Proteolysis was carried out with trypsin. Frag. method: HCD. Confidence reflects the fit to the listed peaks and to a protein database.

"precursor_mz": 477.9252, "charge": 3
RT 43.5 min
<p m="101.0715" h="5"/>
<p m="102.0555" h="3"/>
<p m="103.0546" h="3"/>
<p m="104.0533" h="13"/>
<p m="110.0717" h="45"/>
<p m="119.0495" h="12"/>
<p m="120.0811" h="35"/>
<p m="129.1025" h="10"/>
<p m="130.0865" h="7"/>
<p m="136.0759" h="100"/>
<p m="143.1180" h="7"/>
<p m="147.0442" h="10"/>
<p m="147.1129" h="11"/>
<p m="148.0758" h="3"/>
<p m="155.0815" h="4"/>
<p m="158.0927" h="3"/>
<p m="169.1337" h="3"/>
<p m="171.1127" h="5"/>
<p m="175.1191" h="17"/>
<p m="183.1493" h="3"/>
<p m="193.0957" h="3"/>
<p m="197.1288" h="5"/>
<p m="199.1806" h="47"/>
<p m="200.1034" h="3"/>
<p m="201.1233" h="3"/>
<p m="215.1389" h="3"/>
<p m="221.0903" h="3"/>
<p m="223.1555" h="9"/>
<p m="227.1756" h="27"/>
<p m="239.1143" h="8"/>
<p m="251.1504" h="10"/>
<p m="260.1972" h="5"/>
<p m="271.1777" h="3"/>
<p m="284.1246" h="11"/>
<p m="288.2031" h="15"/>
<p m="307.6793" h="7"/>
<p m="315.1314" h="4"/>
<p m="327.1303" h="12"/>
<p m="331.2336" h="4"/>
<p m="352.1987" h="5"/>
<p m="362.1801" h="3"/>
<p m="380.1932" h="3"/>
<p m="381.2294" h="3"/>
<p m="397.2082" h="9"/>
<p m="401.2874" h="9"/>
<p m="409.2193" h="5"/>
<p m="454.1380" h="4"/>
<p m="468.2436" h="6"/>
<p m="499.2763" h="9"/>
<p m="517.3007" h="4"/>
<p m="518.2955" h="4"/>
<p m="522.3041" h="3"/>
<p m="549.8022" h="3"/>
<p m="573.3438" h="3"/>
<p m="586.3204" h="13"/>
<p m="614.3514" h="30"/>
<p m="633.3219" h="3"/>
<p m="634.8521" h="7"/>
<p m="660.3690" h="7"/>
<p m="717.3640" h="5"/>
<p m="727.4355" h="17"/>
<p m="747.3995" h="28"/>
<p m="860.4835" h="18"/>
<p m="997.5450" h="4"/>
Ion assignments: 175.1191 -> y1; 288.2031 -> y2; 401.2874 -> y3; 660.3690 -> y6; 747.3995 -> y7; 860.4835 -> y8; 997.5450 -> y9; 499.2763 -> y9 2+; 549.8022 -> y10 2+; 634.8521 -> y12 2+; 221.0903 -> b2; 158.0927 -> y1-NH3; 271.1777 -> y2-NH3; 193.0957 -> a2; 143.1180 -> GL-CO internal; 171.1127 -> GL internal; 197.1288 -> LT-H2O internal; 199.1806 -> LL-CO internal; 201.1233 -> LS internal; 215.1389 -> LT internal; 223.1555 -> HL-CO internal; 227.1756 -> LL internal; 239.1143 -> TH internal; 251.1504 -> HL internal; 352.1987 -> LTH internal; 409.2193 -> GLTH internal; 110.0717 -> imm H; 136.0759 -> imm Y
Peptide: YGLTHLSSGDLLR (confidence 0.99)
Mods: none | Bonds covered: 10 of 12